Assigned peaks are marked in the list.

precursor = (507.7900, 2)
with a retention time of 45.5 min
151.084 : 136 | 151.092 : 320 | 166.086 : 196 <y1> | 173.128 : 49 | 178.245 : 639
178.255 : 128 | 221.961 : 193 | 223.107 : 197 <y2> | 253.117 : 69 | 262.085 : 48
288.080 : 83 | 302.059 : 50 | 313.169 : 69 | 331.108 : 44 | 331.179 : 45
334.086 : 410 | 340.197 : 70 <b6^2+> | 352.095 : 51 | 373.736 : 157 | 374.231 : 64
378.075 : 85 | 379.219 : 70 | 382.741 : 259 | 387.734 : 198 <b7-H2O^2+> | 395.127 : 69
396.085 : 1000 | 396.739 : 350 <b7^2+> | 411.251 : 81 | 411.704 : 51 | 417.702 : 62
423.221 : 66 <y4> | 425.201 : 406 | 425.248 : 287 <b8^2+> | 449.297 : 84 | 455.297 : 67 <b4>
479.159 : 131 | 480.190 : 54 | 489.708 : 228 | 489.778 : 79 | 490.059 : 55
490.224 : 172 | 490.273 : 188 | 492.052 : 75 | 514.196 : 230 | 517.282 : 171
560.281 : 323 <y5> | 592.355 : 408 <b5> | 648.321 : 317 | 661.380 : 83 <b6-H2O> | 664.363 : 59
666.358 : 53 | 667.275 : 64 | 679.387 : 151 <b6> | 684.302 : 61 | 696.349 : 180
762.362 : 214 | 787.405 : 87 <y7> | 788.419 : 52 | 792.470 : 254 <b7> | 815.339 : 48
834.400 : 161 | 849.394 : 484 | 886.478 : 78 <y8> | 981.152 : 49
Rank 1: KVNIHSIGF (near certain)
Modifications: none
Formula: C47H75N13O12
Calculated mass: 1013.5658 Da
Error: -0.4 ppm
Share of listed intensity explained: 26%
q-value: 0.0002
Organism: Homo sapiens
Neutral mass: 1013.565 Da
Order taken from the database: N3-I4
Apparently also in the isolation window: KAMGIM[+15.9949]NSF/2 at m/z 507.74, with y2 253.12; b3 331.18; y4 514.20; b6 648.32; y6 684.30; b7 762.36; y7 815.34; b8 849.39

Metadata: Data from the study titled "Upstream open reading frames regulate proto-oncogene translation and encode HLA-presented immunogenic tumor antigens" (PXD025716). This one is from Homo sapiens. Sample conditions: material: CD34-enriched hematopoietic progenitor cells from mobilized blood; clinical group: benign (no hematological malignancy); extract: HLA class I peptides (W6/32 immunoaffinity); method: nano-LC-MS/MS, Orbitrap Fusion Lumos, CID, positive. Undigested sample; no protease applied. Dissociation method: CID.